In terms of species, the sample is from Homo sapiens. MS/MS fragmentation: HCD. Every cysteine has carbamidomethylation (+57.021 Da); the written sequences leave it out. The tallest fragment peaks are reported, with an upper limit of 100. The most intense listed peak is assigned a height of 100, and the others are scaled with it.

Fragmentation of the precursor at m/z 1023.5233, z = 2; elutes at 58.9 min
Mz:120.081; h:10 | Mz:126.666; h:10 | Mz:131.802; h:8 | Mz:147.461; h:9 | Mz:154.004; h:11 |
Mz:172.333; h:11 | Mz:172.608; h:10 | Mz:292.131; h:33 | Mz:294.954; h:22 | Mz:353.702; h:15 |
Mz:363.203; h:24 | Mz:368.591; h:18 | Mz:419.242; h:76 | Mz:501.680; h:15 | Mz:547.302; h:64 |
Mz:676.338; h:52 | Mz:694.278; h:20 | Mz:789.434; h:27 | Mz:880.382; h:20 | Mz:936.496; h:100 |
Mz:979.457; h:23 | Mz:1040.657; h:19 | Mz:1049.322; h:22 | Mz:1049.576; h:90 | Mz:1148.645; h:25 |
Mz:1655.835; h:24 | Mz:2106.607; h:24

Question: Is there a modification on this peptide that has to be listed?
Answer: Negative.

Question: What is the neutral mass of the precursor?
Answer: Neutral mass: 2045.032 Da; formula: (m/z − 1.00728) × 2.

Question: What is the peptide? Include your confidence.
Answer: {"SFGVTENYVIFLEQPFR": 0.99}

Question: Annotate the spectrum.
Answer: 936.50 = y7, 1049.58 = y8, 419.24 = y3, 547.30 = y4, 676.34 = y5, 292.13 = b3, 789.43 = y6, 1148.65 = y9, 1655.84 = y13, 979.46 = b9-H2O, 880.38 = b8-H2O, 120.08 = Imm-F